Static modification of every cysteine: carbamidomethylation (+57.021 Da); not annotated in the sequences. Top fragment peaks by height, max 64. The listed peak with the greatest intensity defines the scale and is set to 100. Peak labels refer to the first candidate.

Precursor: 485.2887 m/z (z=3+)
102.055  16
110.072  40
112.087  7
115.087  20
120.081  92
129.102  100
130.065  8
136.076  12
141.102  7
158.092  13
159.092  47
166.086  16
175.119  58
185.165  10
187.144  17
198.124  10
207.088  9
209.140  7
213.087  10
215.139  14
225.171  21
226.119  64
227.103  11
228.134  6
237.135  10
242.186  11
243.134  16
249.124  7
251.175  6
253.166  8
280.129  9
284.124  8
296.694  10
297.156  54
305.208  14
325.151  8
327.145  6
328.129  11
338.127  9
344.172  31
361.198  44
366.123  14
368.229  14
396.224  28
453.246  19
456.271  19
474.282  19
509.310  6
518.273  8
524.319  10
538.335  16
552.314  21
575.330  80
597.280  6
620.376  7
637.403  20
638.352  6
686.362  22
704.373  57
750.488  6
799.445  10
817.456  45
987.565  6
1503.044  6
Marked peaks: 102.055 imm. E, 112.087 imm. R-NH3, 158.092 y1-NH3, 159.092 imm. W, 175.119 y1, 242.186 b2, 297.156 internal PQA, 344.172 y2-NH3, 361.198 y2, 396.224 internal PQAV, 456.271 y3-H2O, 474.282 y3, 509.310 internal PQAVI, 538.335 b5, 575.330 y4, 620.376 b6-NH3, 637.403 b6, 638.352 internal PQAVIE, 686.362 y5-H2O, 704.373 y5, 750.488 b7, 799.445 y6-H2O, 817.456 y6, 987.565 y8
Rank 1: IKPQAVIETLWR, 98%
Mods: none
Formula: C68H112N18O17
Calculated monoisotopic mass: 1452.8453 Da
Bonds covered: 9 of 11
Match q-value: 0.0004
Precursor neutral mass: 1452.844 Da

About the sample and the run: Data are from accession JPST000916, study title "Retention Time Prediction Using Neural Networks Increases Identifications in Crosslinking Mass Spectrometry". The specimen is from Escherichia coli. Enzyme used for proteolysis: trypsin. What were the spectra measured on? Q Exactive.